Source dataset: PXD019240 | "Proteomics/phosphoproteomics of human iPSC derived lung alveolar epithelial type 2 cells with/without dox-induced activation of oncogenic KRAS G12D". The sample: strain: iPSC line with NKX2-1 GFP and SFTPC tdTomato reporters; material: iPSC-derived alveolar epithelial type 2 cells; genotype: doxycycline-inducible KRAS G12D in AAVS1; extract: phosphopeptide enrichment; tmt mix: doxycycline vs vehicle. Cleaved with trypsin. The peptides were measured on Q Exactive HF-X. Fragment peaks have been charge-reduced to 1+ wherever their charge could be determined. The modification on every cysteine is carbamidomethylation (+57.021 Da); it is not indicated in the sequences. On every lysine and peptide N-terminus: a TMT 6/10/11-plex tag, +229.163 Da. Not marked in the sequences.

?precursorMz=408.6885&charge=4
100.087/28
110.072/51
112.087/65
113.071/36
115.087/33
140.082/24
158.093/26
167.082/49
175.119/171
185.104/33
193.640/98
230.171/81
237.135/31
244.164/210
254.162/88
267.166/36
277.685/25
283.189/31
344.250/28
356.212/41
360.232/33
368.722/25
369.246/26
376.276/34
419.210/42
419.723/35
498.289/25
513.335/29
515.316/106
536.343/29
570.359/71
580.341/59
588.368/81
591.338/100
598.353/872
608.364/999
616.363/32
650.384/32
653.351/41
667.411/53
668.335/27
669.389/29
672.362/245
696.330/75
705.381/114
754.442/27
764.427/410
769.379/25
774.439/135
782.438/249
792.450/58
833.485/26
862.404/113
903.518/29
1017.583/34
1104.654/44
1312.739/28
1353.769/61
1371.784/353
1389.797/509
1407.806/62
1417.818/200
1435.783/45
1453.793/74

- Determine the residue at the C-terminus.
  R, that is, arginine.

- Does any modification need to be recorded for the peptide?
  Yes, the peptide has phosphorylation on T3, phosphorylation on S5 and oxidation on M9.

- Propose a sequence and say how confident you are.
  RET(ph)PS(ph)PRPM(ox)R
Confidence: 0.99

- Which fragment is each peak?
  Imm-R-NH3 = 112.087, y(1)-NH3 = 158.093, y(1) = 175.119, b(1)(2+) = 193.640, whole tag = 230.171, y(3) = 419.210, y(7)-H3PO4(2+) = 419.723, b(2)-NH3 = 498.289, b(2) = 515.316, b(3)-H3PO4 = 598.353, y(5)-CH4SO = 608.364, a(3) = 668.335, y(5) = 672.362, b(3) = 696.330, b(5)-H3PO4 = 862.404